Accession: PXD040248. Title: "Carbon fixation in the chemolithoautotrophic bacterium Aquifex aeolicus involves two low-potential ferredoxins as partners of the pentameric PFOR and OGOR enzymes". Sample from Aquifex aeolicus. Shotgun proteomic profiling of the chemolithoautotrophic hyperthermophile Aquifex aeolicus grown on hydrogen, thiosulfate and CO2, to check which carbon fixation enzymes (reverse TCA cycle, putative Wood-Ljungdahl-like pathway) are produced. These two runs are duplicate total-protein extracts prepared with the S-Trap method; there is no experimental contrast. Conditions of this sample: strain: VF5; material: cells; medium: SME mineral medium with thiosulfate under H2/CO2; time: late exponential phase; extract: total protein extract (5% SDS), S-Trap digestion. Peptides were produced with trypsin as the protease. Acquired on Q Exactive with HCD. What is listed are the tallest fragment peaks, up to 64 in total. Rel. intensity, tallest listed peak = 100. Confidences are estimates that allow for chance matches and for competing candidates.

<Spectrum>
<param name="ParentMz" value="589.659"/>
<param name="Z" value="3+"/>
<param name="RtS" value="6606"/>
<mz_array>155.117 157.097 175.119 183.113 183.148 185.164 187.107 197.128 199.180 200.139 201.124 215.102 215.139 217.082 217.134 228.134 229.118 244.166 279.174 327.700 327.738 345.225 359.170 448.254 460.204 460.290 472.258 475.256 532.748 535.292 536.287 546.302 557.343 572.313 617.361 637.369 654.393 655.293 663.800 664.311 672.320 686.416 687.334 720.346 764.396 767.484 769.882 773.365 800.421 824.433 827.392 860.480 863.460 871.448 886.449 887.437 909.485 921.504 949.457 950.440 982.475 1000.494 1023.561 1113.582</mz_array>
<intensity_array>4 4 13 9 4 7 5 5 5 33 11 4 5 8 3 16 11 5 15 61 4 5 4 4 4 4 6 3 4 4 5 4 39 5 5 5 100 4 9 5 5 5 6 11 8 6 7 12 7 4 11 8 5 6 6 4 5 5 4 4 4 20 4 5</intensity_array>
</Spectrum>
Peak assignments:
175.119: y(1) +R
460.290: y(4) +LTA
557.343: y(5) +P
279.174: y(5)^2+
654.393: y(6) +P
327.700: y(6)^2+
767.484: y(7) +I
228.134: b(2) +NI
572.313: b(5) +TDK
687.334: b(6) +D
800.421: b(7) +I
871.448: b(8) +A
1000.494: b(9) +E
1113.582: b(10) +I
637.369: y(6)-NH3
982.475: b(9)-H2O
200.139: a(2)
197.128: IT-H2O internal
201.124: DI-CO internal
215.139: IT internal
217.082: TD internal
229.118: DI internal
460.204: TDKD internal
Putative IDs:
1. NITDKDIAEIPPLTAR, probability 0.99
Chemical formula: C77H131N21O26; Calculated mass: 1765.9574 Da; Share of listed intensity explained: 63%; Backbone bonds with an ion: 10 of 15; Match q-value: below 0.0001; Protein: Outer membrane protein c (oprC, O66812); Protein's organism: Aquifex aeolicus; Neutral mass: 1765.955 Da; Order not fixed by the main ion series: N1-I2, T3-K5, L13-A15